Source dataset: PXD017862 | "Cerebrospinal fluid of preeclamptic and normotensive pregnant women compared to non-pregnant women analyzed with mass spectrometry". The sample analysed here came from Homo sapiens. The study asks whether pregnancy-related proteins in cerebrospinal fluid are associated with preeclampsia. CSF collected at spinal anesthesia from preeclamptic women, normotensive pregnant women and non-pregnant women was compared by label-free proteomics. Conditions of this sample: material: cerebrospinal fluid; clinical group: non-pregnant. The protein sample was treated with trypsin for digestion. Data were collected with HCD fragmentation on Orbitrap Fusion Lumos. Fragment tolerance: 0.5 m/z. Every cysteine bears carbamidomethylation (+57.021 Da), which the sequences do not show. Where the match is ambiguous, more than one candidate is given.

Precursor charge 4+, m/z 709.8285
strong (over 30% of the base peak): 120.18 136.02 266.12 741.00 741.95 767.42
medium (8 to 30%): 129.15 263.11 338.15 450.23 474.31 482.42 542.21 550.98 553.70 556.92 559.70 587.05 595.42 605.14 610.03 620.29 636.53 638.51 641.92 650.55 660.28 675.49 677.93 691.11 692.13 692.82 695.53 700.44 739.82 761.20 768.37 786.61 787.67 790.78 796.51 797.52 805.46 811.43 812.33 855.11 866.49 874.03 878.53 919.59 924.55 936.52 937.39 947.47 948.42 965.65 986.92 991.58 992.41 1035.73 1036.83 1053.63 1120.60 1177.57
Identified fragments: none
Best match: no reliable match
Observed mass: 2835.285 Da